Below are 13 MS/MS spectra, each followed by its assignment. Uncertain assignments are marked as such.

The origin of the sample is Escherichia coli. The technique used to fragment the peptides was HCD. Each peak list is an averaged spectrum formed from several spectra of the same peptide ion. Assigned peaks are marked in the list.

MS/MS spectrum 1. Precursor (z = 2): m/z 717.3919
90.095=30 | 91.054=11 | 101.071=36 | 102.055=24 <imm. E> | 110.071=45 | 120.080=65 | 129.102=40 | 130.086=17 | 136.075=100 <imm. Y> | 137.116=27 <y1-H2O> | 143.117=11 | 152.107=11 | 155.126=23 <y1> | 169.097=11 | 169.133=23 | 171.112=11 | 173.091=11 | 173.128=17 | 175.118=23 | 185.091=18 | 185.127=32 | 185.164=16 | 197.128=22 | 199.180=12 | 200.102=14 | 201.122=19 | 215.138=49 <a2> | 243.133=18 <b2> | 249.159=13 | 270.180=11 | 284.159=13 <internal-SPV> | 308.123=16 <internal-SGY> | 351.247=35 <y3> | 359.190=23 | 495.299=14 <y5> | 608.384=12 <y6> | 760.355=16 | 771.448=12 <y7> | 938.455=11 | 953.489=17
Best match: LESGYLYLGSPVK[Label:13C(6)15N(2)] (firm)

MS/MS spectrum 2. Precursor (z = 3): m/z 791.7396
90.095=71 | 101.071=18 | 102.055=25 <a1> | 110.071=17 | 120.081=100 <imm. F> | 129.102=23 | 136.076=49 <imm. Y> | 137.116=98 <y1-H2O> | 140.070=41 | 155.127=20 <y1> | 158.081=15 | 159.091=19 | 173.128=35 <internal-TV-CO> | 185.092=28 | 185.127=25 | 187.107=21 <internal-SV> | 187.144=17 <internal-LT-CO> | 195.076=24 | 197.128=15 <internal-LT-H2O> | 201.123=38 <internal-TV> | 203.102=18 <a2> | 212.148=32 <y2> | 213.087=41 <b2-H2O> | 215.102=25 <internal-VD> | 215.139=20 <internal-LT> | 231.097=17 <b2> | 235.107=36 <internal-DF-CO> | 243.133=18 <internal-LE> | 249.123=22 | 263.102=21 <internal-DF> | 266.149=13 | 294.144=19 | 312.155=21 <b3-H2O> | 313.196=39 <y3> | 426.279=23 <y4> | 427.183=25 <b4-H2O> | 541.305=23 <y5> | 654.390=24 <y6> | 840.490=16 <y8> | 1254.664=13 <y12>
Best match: ETVDFYDLK[Label:13C(6)15N(2)]GDLESVLDLTGK[Label:13C(6)15N(2)] (good)

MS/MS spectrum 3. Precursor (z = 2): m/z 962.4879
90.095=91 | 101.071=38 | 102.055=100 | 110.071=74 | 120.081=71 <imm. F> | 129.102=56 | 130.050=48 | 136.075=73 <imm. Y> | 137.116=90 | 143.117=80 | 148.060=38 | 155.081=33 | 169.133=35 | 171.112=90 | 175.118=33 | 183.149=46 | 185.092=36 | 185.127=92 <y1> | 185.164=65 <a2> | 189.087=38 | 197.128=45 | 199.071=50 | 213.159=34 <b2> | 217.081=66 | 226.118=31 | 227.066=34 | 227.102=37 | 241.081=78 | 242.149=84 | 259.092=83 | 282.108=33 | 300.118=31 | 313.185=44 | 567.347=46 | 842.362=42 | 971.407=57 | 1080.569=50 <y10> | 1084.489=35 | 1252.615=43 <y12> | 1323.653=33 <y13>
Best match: VIDTTAAGDSFSAGYLAVR[Label:13C(6)15N(4)] (good)

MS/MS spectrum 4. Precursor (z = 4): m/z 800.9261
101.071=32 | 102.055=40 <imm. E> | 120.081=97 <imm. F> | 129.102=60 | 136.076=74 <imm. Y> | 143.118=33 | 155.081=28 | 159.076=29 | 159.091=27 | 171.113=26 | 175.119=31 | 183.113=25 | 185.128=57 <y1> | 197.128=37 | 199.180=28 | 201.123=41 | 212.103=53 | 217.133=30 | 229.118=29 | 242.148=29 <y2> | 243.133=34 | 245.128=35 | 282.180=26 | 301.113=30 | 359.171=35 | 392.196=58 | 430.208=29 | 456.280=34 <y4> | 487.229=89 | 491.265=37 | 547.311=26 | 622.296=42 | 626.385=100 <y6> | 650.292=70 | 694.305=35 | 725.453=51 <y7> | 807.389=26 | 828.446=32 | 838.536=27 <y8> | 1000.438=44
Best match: VKELTERNGFAGYPVVTEENELVGIITGR[Label:13C(6)15N(4)] (tentative)

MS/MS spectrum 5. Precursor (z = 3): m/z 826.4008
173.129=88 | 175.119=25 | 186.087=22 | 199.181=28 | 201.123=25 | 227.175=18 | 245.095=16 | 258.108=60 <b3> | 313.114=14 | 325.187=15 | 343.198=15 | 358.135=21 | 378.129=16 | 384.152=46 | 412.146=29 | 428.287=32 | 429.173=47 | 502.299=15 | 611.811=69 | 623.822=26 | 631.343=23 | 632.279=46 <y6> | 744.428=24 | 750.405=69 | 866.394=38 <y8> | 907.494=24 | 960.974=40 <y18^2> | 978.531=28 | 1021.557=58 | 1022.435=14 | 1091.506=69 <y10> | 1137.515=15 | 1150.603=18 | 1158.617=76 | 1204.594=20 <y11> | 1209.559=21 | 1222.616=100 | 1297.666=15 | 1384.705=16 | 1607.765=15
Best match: ADAIN[Deamidated]APLSANSFLPQPHPGNC[Carbamidomethyl]GK (good)

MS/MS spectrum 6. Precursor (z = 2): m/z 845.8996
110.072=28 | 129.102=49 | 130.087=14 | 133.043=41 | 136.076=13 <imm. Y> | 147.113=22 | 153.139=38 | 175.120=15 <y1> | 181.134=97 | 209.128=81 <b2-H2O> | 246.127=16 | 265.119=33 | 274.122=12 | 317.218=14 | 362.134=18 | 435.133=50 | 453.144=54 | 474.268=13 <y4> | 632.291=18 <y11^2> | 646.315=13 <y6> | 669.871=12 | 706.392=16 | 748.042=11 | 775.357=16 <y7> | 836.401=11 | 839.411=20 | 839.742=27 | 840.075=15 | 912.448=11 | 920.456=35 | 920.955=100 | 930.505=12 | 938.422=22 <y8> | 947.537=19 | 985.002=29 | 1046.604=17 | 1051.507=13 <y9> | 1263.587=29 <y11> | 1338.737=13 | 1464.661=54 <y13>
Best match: [Acetyl]-ALSNPDLYEGDGELR (firm)

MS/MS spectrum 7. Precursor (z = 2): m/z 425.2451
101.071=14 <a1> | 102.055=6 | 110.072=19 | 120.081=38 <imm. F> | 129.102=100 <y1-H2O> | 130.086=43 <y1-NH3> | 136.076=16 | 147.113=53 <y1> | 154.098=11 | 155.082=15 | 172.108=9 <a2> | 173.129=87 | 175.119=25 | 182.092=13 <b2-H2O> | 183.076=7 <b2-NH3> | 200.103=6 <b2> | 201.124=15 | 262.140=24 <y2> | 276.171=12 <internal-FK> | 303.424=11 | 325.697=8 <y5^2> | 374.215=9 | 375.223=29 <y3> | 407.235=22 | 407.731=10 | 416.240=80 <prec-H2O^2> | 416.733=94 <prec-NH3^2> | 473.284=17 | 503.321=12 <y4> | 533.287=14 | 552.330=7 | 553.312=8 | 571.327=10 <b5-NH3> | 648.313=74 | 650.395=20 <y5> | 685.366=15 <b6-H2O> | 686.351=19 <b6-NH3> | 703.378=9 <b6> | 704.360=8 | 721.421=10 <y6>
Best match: QAFKLDK (firm)

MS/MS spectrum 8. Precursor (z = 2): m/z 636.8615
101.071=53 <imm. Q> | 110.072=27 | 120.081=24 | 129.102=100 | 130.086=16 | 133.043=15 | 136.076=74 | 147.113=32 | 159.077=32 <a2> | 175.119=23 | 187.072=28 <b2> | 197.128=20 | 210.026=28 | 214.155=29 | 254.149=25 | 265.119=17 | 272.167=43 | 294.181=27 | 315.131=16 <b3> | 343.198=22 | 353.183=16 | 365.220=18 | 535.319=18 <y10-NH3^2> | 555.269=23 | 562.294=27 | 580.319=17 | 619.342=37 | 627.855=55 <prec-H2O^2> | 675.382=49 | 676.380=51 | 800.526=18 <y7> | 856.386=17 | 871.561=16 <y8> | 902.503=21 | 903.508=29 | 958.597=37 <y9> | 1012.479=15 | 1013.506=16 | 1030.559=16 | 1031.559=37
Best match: DAQSALLKGEKL (good)

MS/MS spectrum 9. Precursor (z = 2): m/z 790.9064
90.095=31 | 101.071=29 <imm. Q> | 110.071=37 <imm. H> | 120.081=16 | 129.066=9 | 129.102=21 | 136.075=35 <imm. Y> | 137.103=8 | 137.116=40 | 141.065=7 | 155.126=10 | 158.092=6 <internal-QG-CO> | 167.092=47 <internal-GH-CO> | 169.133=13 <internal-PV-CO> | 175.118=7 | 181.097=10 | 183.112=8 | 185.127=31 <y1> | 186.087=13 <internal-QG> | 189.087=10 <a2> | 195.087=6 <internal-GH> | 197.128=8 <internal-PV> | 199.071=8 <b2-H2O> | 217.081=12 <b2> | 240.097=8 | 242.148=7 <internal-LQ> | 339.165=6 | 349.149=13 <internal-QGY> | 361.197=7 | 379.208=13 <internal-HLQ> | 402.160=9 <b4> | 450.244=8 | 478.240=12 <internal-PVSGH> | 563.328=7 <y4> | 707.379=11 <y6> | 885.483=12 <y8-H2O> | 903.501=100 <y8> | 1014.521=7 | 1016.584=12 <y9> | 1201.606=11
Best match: SEQGYIPVSGHLQR[Label:13C(6)15N(4)] (firm)

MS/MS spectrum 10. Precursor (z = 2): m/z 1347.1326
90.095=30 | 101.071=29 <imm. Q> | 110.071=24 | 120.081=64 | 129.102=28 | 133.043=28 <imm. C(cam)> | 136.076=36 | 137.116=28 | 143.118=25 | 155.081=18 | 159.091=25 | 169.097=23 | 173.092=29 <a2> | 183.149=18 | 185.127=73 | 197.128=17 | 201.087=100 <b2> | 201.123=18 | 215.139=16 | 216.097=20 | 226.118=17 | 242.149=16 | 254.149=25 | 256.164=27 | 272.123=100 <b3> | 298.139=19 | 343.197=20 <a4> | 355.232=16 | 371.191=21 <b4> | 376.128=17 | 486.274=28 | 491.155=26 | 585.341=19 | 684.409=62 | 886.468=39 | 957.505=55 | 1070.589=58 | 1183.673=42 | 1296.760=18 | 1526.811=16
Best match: AEAVC[Carbamidomethyl]S[Carbamidomethyl]QDAMDDIILASDVVMVAR[Carbamidomethyl] (tentative)

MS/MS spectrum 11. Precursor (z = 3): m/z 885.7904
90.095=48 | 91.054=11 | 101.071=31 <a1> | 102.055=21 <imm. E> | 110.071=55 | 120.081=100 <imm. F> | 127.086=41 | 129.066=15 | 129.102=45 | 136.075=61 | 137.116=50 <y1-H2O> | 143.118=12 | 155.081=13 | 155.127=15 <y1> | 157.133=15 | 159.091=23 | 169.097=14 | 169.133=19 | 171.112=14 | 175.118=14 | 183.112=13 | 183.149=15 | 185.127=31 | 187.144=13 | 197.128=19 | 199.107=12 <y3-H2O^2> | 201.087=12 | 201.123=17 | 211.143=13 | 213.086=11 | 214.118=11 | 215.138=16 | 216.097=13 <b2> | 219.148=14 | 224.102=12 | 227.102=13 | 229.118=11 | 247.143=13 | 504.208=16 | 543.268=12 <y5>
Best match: QSNLIR[Label:13C(6)15N(4)]QPDGTIAFVVDFTGAEMK[Label:13C(6)15N(2)] (tentative)

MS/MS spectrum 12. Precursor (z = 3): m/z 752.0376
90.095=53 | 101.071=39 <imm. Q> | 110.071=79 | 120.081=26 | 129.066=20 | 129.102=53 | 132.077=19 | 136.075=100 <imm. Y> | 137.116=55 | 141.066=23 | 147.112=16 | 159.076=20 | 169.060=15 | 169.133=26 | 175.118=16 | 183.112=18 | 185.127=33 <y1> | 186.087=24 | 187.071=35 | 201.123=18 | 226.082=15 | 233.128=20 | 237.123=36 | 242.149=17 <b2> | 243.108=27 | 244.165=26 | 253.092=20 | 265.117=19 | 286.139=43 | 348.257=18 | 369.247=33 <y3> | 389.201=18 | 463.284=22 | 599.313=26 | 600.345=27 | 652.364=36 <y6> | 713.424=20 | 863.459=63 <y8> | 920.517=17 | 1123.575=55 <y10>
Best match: LQKNEC[Carbamidomethyl]QVMPYPNPADIAR[Label:13C(6)15N(4)] (good)

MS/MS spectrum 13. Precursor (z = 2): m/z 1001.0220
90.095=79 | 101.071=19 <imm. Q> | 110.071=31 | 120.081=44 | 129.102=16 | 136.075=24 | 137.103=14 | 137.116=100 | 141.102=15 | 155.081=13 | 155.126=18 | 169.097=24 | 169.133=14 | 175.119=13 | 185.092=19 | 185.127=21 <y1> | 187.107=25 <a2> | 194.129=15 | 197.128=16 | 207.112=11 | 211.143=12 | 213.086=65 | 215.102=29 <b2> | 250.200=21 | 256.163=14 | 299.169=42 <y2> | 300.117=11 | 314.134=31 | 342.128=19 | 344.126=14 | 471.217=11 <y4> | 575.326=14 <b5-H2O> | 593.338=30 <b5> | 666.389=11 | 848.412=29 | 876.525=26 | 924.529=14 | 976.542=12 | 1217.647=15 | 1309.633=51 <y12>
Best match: DVLK[Label:13C(6)15N(2)]EVPGVQLTNEGDNR[Label:13C(6)15N(4)] (good)